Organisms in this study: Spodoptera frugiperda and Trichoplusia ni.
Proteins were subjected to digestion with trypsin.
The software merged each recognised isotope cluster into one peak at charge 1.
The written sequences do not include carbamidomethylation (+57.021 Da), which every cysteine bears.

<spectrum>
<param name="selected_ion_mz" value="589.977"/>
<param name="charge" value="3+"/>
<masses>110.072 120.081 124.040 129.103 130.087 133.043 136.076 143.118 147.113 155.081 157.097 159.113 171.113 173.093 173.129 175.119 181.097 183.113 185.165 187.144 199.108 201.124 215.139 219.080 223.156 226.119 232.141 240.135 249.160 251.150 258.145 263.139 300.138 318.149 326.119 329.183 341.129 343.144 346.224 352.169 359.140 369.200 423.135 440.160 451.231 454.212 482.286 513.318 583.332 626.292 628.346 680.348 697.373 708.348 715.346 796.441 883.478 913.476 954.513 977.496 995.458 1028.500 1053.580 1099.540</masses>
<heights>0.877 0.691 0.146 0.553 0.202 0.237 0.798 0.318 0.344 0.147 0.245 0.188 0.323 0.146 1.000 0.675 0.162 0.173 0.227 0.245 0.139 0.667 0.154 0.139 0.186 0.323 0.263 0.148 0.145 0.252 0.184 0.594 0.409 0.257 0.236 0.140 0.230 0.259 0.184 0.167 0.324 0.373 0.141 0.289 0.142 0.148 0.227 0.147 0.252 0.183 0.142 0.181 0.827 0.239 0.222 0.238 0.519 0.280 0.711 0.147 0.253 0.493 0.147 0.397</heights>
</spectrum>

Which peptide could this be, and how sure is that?
CPTIATAVASVNTLHGR, probability 0.99

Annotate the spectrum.
immonium H	110.07
a1	133.04
y1	175.12
y2	232.14
internal-VAS-18	240.14
internal-VAS	258.15
internal-NTL	329.18
b3-18	341.13
y3-17	352.17
b3	359.14
y3	369.20
b4-18	454.21
y4	482.29
y5	583.33
b6-18	626.29
y6-17	680.35
y6	697.37
b7	715.35
y7	796.44
y8	883.48
y9	954.51
y10	1053.58

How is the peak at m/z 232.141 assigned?
m/z 232.141 is y2: the last 2 residues (GR), charge 1+.

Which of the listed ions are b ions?
b3 and b7.